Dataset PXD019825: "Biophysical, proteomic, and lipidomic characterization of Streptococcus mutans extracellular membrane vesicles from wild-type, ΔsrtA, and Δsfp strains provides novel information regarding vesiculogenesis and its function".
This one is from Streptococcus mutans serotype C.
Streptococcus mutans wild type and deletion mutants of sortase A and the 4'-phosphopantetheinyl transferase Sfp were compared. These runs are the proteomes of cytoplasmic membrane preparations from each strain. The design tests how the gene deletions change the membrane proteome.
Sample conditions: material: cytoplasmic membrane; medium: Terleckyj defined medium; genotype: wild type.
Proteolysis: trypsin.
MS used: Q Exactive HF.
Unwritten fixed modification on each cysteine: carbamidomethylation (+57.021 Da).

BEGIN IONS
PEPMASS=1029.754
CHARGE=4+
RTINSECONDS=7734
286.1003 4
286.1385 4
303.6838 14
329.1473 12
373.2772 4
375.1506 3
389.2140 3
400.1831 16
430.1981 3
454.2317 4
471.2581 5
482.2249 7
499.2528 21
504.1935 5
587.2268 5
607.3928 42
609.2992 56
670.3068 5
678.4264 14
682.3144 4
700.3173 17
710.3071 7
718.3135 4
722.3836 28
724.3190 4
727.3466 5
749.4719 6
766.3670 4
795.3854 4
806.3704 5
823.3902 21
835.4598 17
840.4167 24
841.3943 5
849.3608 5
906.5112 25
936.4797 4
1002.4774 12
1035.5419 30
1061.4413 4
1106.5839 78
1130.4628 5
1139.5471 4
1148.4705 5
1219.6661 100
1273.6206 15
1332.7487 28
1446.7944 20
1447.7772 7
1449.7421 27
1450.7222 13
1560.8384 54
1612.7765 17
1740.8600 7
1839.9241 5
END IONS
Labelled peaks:
ion	m/z
y3 +ILK	373.2772
y5 +PH	607.3928
y6 +A	678.4264
y7 +A	749.4719
y14	1449.7421
y15 +Y	1612.7765
y16 +Q	1740.8600
y17 +V	1839.9241
y21^2	1139.5471
b4	375.1506
b5 +E	504.1935
b7 +TL	718.3135
b8 +M	849.3608
b3-H2O	286.1003
b6-H2O	587.2268
b7-H2O	700.3173
b10-H2O	1061.4413
b11-H2O	1148.4705
Putative peptide: TSDAETLMETSLFGLNQGSFFVQYGGDNTQQAAPHILK (prob. 90%)
Modified residues: none
Bond coverage: 13 of 37
Likely also present: AVDNVNNIIAEALIGYDVR, 2+, precursor 1030.05. Ions: b3 286.1385, y3 389.2140, b4 400.1831, y5 609.2992, y6 722.3836, y7 835.4598, b8 840.4167, y9 1035.5419, y10 1106.5839, y11 1219.6661, y12 1332.7487, y13 1446.7944, y14 1560.8384